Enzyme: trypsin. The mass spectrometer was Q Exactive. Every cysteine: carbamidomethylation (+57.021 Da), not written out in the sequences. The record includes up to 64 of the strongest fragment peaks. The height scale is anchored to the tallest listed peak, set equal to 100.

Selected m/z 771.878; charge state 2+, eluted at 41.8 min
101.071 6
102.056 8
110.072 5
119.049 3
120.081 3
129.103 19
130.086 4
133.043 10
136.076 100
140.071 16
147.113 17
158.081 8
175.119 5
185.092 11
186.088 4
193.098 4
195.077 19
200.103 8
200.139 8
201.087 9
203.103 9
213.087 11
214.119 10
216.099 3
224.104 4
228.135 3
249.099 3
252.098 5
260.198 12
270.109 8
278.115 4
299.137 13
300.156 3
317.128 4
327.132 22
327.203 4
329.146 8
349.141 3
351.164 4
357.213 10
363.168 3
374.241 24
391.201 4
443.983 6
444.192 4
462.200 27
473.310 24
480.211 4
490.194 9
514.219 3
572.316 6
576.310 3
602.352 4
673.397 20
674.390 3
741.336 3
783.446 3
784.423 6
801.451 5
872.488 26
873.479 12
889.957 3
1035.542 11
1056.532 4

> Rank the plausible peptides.
* ETGGYYAQAEVNLK, probability 0.99

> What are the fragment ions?
immonium Q 101.071, a1 102.056, y1-H2O 129.103, y1-NH3 130.086, immonium Y 136.076, y1 147.113, int. AQ 200.103, int. NL-CO 200.139, int. AE 201.087, a2 203.103, b2-H2O 213.087, int. VN 214.119, int. TGG 216.099, int. NL 228.135, y2 260.198, b3-H2O 270.109, int. GGY 278.115, int. AEV 300.156, b4-H2O 327.132, int. VNL 327.203, int. QAE 329.146, y3-NH3 357.213, int. YAQ 363.168, y3 374.241, y4 473.310, b5-H2O 490.194, y5 602.352, y6 673.397, y7-H2O 783.446, y7-NH3 784.423, y7 801.451, y8 872.488, y9 1035.542